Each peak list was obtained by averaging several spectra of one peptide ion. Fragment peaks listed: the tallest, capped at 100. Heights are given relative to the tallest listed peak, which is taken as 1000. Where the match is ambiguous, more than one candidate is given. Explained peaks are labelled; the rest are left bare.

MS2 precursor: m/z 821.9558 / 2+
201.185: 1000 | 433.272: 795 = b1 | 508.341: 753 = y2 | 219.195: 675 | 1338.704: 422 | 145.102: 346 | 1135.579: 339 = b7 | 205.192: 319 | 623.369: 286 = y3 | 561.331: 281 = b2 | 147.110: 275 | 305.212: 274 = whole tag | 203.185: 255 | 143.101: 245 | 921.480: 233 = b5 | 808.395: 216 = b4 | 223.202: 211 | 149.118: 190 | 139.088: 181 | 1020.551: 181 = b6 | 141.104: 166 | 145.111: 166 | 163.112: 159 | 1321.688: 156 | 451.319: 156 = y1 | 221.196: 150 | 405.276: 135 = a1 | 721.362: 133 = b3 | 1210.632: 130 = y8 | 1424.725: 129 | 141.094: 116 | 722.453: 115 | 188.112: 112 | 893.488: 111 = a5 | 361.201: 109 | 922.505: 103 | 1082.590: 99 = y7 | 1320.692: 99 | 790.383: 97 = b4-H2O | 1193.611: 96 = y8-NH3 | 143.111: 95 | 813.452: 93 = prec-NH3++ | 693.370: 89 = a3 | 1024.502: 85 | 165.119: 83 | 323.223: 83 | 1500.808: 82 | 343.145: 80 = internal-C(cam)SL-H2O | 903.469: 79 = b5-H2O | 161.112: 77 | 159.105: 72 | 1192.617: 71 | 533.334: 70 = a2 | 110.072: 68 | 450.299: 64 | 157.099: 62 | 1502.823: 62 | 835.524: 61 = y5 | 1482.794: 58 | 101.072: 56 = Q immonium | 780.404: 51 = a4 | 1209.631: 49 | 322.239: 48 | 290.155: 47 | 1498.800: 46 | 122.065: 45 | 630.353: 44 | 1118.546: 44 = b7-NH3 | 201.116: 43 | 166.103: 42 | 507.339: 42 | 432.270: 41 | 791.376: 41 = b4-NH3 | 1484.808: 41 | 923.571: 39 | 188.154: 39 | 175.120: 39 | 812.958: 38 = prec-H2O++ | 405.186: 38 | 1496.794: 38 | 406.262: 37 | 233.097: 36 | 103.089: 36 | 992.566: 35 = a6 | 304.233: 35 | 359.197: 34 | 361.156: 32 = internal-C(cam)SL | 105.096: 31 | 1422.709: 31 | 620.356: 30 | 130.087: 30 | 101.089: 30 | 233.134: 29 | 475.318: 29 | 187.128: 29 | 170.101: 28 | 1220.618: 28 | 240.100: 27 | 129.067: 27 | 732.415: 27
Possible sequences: {"(itraq8)-QQC(cam)SLVDGK(itraq8)": "very high, 99%"}
Elemental formula: C55[13C]14H119N19[15N]2O22S
Cleavages seen: 8 of 8
Species: Escherichia coli
Residues the ladder does not order: none

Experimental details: Sample origin: Escherichia coli. MS2 fragmentation method: HCD.